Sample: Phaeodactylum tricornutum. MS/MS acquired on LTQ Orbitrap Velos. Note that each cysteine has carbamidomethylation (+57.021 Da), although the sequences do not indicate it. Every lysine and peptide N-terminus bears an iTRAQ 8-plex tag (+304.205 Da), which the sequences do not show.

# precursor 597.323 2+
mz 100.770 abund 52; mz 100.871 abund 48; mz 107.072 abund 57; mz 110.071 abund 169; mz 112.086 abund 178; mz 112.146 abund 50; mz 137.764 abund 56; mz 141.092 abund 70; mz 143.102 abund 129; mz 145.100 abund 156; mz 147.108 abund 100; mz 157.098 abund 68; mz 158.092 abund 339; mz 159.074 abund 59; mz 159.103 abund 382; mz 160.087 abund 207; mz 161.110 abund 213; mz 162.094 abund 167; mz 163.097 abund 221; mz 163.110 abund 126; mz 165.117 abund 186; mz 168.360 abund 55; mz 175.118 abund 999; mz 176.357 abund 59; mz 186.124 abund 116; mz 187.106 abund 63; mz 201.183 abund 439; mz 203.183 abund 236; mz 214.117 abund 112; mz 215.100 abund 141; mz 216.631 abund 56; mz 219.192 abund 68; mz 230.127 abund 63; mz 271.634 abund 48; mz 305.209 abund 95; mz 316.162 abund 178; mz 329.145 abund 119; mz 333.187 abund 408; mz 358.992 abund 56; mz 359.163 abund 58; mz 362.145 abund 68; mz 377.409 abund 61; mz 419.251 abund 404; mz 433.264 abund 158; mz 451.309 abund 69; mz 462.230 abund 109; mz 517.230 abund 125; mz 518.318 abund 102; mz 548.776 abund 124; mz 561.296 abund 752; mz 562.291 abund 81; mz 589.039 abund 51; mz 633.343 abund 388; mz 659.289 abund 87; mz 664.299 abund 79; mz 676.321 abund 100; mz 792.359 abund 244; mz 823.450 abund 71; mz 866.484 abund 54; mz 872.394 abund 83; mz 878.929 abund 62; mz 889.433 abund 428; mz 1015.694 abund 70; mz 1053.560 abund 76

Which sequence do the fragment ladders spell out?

From precursor m/z 597.323 and charge 2+, the neutral mass comes to 1192.631 Da.

With water plus a proton (19.018) as the starting point, the y ladder from the C-terminus reads:
y1 175.118: +156.100 = R
y3 333.187: +158.069 = a mass that would fit A + S, or G + T
y4 462.230: +129.043 = E
y5 561.296: +99.066 = V
y6 676.321: +115.025 = D
Intact peptide (MH+) less the final y ion: 517.32 = a mass that would fit G + R, or N + V, after taking off the terminal +304.21

b ladder (N-terminus first), start = proton (1.007):
b1 419.251: +418.244 = N with the terminal +304.21
b2 518.318: +99.067 = V
b3 633.343: +115.025 = D

What the steps support is NVDVE<gap 158.069>R; they leave the rest open.

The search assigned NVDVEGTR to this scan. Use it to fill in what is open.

Gap 158.069 -> GT (158.069)
Its calculated mass is 1192.635 Da, and the precursor gives 1192.631.

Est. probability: 0.99
Fragment annotation:
112.09  imm(R-NH3)
158.09  y1-NH3
175.12  y1
305.21  tag ion
316.16  y3-NH3
333.19  y3
419.25  b1
462.23  y4
518.32  b2
561.30  y5
562.29  y5 isotope
633.34  b3
659.29  y6-NH3
676.32  y6